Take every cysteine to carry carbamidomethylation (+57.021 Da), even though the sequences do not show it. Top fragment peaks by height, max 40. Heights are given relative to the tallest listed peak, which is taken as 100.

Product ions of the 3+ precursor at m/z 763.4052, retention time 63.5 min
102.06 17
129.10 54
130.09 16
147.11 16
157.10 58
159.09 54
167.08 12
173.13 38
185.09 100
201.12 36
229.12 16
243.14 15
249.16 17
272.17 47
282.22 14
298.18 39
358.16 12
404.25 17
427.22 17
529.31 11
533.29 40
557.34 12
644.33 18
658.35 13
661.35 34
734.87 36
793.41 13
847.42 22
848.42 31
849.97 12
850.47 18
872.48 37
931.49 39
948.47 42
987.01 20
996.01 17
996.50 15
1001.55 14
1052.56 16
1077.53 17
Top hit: (ac)-AALEYLEDIDLKTLEKEPR
Est. probability: 80%
Neutral mass: 2287.194 Da
Fragment ions: 272.17 (y2 +PR) | 529.31 (y4 +KE) | 658.35 (y5 +E) | 872.48 (y7 +TL) | 557.34 (y9^2 +LK) | 793.41 (y13^2) | 849.97 (y14^2 +L) | 931.49 (y15^2 +Y) | 996.01 (y16^2 +E) | 1052.56 (y17^2 +L) | 185.09 (b2 +(ac)-AA) | 298.18 (b3 +L) | 427.22 (b4 +E) | 987.01 (y16-H2O^2) | 167.08 (b2-H2O) | 157.10 (a2) | 201.12 (internal DI-CO) | 229.12 (internal DI) | 243.14 (internal LE) | 358.16 (internal LED) | 102.06 (imm E) | 850.47 (y14^2 M+1)

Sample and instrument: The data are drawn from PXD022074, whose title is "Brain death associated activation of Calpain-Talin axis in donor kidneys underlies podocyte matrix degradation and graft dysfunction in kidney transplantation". The sample was taken from Homo sapiens. Sample details: run type: fraction series; material: kidney cortex biopsy, pooled; fraction: gel slice 20. Digested with trypsin. The instrument in this experiment was Q Exactive HF.